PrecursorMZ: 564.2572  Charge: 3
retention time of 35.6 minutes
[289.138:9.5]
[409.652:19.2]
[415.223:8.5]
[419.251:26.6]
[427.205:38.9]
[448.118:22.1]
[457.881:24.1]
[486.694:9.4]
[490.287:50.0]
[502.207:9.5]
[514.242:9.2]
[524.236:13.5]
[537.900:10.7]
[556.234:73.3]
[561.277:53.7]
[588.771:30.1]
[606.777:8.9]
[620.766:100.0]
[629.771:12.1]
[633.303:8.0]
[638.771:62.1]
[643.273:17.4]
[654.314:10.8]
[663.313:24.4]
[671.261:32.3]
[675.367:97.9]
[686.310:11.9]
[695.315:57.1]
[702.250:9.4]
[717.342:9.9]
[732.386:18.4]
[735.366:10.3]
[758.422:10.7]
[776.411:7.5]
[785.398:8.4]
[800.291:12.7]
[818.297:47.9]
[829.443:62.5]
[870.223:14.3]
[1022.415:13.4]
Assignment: EQIFEM[Oxidation]PTGGAAIMR plus an aluminium ion in place of three protons (+23.958 Da), site not determined, probable
Peak identities:
675.367: y7
490.287: y4
818.297: b6
671.261: b5
419.251: y3
448.118: internal FE[Cation:Al]M[Oxidation]
643.273: a5
800.291: b6-H2O
717.342: y13 2+
289.138: y2-NH3
776.411: y8

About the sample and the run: The sample was prepared from Arabidopsis thaliana. Sample details: strain: Col-0; time: 2.5 weeks growth; medium: soil, 16 hour photoperiod. Cleaved with trypsin. The instrument was Q Exactive.